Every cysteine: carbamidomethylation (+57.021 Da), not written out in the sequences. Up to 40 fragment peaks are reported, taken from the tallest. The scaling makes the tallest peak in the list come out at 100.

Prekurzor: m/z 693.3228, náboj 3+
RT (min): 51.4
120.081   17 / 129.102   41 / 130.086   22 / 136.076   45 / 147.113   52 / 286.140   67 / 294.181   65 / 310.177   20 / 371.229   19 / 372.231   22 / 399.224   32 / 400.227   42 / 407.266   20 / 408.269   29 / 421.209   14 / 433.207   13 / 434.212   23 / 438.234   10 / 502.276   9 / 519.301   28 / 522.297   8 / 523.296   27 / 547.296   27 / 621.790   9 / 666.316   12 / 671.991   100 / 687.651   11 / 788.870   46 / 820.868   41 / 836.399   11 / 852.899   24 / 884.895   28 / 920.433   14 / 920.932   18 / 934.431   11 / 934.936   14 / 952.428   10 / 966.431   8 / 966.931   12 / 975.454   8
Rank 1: RM[Oxidation]DGSVNFYRPWDQYK
Estimated probability: 0.90
Mods: oxidation on M2; Molecular formula: C93H132N26O27S; Theoretical neutral mass: 2076.9476 Da; Stretches of unproven order: R1-R10, P11-D13
Fragment annotation: imm(F) at 120.08, y1-H2O at 129.10, y1-NH3 at 130.09, imm(Y) at 136.08, y1 at 147.11, y2 at 310.18, y3-NH3 at 421.21, y3 at 438.23, b10++ at 621.79, prec-CH4SO+++ at 671.99, prec-NH3+++ at 687.65, b13++ at 820.87, y6 at 836.40, b14++ at 884.90, y15-H2O++ at 952.43, b15++ at 966.43, b15++ M+1 at 966.93

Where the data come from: This one is from Dicentrarchus labrax. Proteolytic enzyme: trypsin. The mass spectrometer was Orbitrap Exploris 480.